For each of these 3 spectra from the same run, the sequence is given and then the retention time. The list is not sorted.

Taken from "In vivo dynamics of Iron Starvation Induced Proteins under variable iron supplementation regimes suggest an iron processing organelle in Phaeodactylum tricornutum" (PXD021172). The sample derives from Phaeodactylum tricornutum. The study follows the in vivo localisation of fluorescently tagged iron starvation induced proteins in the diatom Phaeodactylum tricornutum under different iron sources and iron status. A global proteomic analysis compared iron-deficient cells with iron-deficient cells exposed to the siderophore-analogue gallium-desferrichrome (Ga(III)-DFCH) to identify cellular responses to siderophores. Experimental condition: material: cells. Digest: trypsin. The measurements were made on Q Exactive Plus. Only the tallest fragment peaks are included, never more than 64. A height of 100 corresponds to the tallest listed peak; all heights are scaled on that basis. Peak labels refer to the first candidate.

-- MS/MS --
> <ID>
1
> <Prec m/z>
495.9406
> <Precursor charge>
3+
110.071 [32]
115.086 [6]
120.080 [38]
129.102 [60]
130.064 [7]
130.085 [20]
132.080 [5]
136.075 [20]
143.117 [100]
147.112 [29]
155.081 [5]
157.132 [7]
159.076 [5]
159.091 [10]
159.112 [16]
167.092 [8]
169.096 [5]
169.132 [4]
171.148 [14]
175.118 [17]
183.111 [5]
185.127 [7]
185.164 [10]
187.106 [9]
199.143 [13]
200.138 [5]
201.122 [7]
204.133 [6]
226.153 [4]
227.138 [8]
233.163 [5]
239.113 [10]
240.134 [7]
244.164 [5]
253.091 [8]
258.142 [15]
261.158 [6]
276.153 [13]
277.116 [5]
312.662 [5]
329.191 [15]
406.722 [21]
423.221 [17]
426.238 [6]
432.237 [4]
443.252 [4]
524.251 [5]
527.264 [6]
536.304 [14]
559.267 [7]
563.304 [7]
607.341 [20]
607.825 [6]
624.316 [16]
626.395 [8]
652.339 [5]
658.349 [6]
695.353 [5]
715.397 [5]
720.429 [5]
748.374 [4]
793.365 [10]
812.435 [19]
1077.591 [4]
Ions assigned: 147.112 -> y(1) +K; 276.153 -> y(2) +E; 423.221 -> y(3) +F; 536.304 -> y(4) +L; 607.341 -> y(5) +A; 720.429 -> y(6) +I; 1077.591 -> y(9) +DKN; 607.825 -> y(10)(2+) +H; 658.349 -> y(11)(2+) +T; 652.339 -> b(5); 129.102 -> y(1)-H2O; 130.085 -> y(1)-NH3; 258.142 -> y(2)-H2O; 748.374 -> b(6)-H2O; 143.117 -> a(1); 244.164 -> a(2); 157.132 -> internal IA-CO; 185.127 -> internal IA; 233.163 -> internal LF-CO; 239.113 -> internal TH; 253.091 -> internal HD; 261.158 -> internal LF; 277.116 -> internal FE; 110.071 -> imm. H; 120.080 -> imm. F
Possible peptides:
1) [+57.0215]-LTHDKNIALFEK, probability 0.85
2) other, probability 0.15
RT: 27.0 min

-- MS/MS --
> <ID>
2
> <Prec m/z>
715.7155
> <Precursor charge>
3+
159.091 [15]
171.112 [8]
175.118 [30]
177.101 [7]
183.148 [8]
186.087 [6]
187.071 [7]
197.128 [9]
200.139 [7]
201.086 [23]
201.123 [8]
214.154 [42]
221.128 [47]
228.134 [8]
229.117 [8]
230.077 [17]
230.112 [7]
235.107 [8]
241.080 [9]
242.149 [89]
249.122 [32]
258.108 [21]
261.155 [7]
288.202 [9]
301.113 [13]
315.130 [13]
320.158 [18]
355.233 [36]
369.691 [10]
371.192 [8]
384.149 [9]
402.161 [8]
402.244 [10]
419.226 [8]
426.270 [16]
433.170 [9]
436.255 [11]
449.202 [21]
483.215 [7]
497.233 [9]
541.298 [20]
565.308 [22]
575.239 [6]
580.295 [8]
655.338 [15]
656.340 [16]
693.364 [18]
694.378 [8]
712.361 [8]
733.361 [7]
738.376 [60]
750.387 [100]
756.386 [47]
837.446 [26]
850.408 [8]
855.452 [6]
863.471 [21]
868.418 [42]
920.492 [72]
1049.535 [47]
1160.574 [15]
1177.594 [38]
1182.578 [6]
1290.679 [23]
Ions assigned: 175.118 -> y(1) +R; 288.202 -> y(2) +I; 402.244 -> y(3) +N; 565.308 -> y(4) +Y; 693.364 -> y(5) +Q; 750.387 -> y(6) +G; 863.471 -> y(7) +L; 920.492 -> y(8) +G; 1049.535 -> y(9) +E; 1177.594 -> y(10) +Q; 1290.679 -> y(11) +I; 171.112 -> b(1) +[+57.0215]-I; 242.149 -> b(2) +A; 355.233 -> b(3) +I; 426.270 -> b(4) +A; 541.298 -> b(5) +D; 655.338 -> b(6) +N; 756.386 -> b(7) +T; 855.452 -> b(8) +V; 733.361 -> y(6)-NH3; 1160.574 -> y(10)-NH3; 580.295 -> y(10)-H2O(2+); 738.376 -> b(7)-H2O; 837.446 -> b(8)-H2O; 214.154 -> a(2); 186.087 -> internal GQ; 187.071 -> internal AD; 200.139 -> internal NI-CO; 201.123 -> internal TV; 228.134 -> internal NI; 230.077 -> internal DN; 230.112 -> internal QE-CO; 258.108 -> internal QE; 301.113 -> internal ADN; 315.130 -> internal QEG; 371.192 -> internal IQE; 402.161 -> internal ADNT
Possible peptides:
1) [+57.0215]-IAIADNTVIQEGLGQYNIR, probability 0.90
RT: 63.9 min

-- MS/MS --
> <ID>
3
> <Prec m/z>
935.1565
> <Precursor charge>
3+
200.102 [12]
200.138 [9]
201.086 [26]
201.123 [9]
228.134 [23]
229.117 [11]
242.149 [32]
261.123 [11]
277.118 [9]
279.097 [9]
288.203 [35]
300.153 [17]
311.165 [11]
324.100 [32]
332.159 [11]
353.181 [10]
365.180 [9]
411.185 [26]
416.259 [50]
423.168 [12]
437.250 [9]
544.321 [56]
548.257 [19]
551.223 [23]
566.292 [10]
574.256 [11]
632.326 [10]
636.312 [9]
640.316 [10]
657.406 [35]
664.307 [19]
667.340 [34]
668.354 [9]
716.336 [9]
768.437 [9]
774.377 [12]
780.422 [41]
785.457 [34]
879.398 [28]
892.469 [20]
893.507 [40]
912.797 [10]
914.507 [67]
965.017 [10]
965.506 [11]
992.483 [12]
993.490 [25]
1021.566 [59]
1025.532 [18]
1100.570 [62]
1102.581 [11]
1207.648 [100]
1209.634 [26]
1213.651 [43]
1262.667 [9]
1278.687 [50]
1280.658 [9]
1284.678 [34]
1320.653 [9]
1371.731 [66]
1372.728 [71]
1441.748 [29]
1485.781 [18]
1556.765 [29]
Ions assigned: 288.203 -> y(2) +IR; 416.259 -> y(3) +Q; 544.321 -> y(4) +Q; 657.406 -> y(5) +L; 785.457 -> y(6) +Q; 914.507 -> y(7) +E; 1100.570 -> y(8) +E[+57.0215]; 1213.651 -> y(9) +L; 1284.678 -> y(10) +A; 1371.731 -> y(11) +S; 324.100 -> b(2) +YC[+57.0215]; 423.168 -> b(3) +V; 551.223 -> b(4) +Q; 664.307 -> b(5) +L; 879.398 -> b(7) +SQ; 992.483 -> b(8) +I; 768.437 -> y(6)-NH3; 636.312 -> a(5); 1372.728 -> y(11) isotope
Possible peptides:
1) YC[+57.0215]VQLSQIQAQISALE[+57.0215]EQLQQIR, probability 0.90
RT: 91.6 min